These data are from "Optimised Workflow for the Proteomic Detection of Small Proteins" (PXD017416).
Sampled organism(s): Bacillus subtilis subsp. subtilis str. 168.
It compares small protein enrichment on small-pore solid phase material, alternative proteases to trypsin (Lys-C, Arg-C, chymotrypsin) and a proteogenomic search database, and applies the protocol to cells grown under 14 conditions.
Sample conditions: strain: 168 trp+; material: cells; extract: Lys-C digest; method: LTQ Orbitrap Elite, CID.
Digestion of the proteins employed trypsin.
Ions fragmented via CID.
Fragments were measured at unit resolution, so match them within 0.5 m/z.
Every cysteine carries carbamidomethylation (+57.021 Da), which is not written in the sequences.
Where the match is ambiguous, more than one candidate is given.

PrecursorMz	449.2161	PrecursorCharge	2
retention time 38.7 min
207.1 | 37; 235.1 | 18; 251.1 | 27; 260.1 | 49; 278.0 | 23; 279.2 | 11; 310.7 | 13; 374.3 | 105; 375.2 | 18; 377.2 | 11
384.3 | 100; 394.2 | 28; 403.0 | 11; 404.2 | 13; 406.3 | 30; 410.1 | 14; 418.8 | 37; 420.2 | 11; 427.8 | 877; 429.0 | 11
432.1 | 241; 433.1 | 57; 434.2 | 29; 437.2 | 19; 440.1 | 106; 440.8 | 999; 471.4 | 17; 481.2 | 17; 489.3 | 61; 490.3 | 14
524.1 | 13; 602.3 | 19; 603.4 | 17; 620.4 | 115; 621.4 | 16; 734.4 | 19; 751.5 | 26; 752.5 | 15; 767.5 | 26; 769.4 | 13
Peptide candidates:
- [Carbamyl]-SFMDRAK: good
Modified residues: carbamylation on the N-terminus
Elemental formula: C37H60N12O12S
Calculated monoisotopic mass: 896.4174 Da
Precursor error: +0.2 ppm
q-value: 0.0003
Species: Bacillus subtilis
Labelled peaks:
207.1 | 37 [none]; 235.1 | 18 [none]; 251.1 | 27 [none]; 260.1 | 49 [b2-H2O]; 278.0 | 23 [b2]; 279.2 | 11 [none]; 310.7 | 13 [none]; 374.3 | 105 [y3]; 375.2 | 18 [y3 M+1]; 377.2 | 11 [none]
384.3 | 100 [y6²⁺]; 394.2 | 28 [none]; 403.0 | 11 [none]; 404.2 | 13 [none]; 406.3 | 30 [none]; 410.1 | 14 [none]; 418.8 | 37 [none]; 420.2 | 11 [none]; 427.8 | 877 [none]; 429.0 | 11 [none]
432.1 | 241 [none]; 433.1 | 57 [none]; 434.2 | 29 [none]; 437.2 | 19 [none]; 440.1 | 106 [precursor-H2O²⁺]; 440.8 | 999 [none]; 471.4 | 17 [none]; 481.2 | 17 [none]; 489.3 | 61 [y4]; 490.3 | 14 [y4 M+1]
524.1 | 13 [none]; 602.3 | 19 [none]; 603.4 | 17 [none]; 620.4 | 115 [y5]; 621.4 | 16 [y5 M+1]; 734.4 | 19 [none]; 751.5 | 26 [b6]; 752.5 | 15 [b6 M+1]; 767.5 | 26 [y6]; 769.4 | 13 [none]